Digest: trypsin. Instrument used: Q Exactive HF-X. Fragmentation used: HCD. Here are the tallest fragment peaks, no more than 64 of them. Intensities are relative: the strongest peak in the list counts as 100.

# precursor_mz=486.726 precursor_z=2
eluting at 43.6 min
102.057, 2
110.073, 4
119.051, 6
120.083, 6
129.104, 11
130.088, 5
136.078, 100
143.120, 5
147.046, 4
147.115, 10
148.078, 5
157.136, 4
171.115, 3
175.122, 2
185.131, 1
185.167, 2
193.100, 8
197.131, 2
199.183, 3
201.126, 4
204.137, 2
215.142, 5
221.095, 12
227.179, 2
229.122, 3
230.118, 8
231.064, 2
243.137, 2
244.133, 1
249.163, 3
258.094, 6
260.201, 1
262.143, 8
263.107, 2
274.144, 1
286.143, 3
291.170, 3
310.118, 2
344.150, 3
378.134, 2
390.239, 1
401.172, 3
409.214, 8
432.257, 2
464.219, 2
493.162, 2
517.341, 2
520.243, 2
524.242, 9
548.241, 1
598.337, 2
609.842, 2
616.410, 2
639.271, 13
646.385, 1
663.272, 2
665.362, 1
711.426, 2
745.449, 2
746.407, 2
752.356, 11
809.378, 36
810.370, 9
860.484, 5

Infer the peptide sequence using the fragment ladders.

Precursor m/z = 486.726, charge = 2+, neutral mass = 971.437 Da.

Reading from the C-terminal end, the y series starts at water plus a proton (19.018):
y1 147.115: +128.097 = K
y2 262.143: +115.028 = D
y3 409.214: +147.071 = F
y4 524.242: +115.028 = D
y5 639.271: +115.029 = D
y6 752.356: +113.085 = L/I
y7 809.378: +57.022 = G
From the final y ion to the whole peptide (MH+): 163.07 = Y

This spectrum was matched to YGLDDFDK, which has a computed mass of 971.424 Da. These steps cannot tell L from I.

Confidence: confident, 99%
Peaks accounted for: {"120.083": "immonium F", "129.104": "y1-H2O", "130.088": "y1-NH3", "136.078": "immonium Y", "143.120": "internal-GL-CO", "147.115": "y1", "171.115": "internal-GL", "193.100": "a2", "201.126": "internal-LD-CO", "221.095": "b2", "229.122": "internal-LD", "231.064": "internal-DD", "244.133": "y2-H2O", "262.143": "y2", "263.107": "internal-DF", "286.143": "internal-GLD", "344.150": "internal-LDD", "378.134": "internal-DDF", "401.172": "internal-GLDD", "409.214": "y3", "493.162": "internal-DDFD", "524.242": "y4", "639.271": "y5", "752.356": "y6", "809.378": "y7"}